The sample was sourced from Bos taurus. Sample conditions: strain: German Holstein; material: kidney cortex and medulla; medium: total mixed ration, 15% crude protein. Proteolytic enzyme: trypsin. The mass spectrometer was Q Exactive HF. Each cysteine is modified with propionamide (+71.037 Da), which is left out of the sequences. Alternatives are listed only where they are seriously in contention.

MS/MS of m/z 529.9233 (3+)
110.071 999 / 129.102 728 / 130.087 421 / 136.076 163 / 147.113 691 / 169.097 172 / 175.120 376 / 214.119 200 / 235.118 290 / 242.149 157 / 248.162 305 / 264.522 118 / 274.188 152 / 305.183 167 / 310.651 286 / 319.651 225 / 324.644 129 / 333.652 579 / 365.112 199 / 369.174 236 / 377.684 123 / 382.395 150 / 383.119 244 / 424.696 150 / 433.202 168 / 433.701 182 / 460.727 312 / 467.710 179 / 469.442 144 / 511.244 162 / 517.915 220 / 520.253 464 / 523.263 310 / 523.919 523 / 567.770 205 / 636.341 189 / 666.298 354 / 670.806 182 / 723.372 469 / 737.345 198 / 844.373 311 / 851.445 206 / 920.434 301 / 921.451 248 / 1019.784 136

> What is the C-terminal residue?
Lysine, written K.

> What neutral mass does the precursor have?
From (m/z − 1.00728) × 3 we get 1586.748 Da.

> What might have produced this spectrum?
ENREHAQSLSMGTK 99%

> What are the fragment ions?
147.113 [y1], 248.162 [y2], 305.183 [y3], 523.263 [y5], 636.341 [y6], 723.372 [y7], 666.298 [b5], 333.652 [b5 2+], 737.345 [b6], 369.174 [b6 2+], 433.202 [b7 2+], 670.806 [b12 2+], 129.102 [y1-H2O], 130.087 [y1-NH3], 324.644 [b5-H2O 2+], 467.710 [b8-H2O 2+], 567.770 [b10-H2O 2+], 523.919 [precursor-H2O 3+], 110.071 [imm H], 433.701 [b7 2+ M+1]

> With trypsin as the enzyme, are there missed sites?
1 missed: after R3.